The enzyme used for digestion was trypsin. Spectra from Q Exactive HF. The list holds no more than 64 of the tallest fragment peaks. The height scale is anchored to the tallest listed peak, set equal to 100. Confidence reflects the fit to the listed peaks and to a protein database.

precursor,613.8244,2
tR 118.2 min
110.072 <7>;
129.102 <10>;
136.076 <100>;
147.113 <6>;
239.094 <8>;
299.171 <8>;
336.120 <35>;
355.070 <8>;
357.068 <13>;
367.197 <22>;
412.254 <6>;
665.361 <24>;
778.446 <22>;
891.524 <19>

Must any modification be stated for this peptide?
Modifications to report: none.

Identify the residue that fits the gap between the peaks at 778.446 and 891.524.
Observed difference: 113.078. Matching residue: leucine or isoleucine (L/I). Residue mass: 113.084.

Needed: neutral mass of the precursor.
First m/z − 1.00728, then × 2: 1225.634 Da.

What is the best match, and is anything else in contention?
{"DGYLIANIYGK": "99%"}

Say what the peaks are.
129.10 -> y1-H2O, 136.08 -> Y immonium, 147.11 -> y1, 299.17 -> IAN internal, 336.12 -> b3, 367.20 -> y3, 412.25 -> LIAN internal, 665.36 -> y6, 778.45 -> y7, 891.52 -> y8

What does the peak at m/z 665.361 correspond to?
m/z 665.361 is identified as y6, representing the last 6 residues (ANIYGK), charge 1+.

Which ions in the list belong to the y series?
y1, y3, y6, y7 and y8.

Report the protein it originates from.
Large ribosomal subunit protein bL25 (rplY, B9LA47, Nautilia profundicola), residues 21 to 31.

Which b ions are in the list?
b3.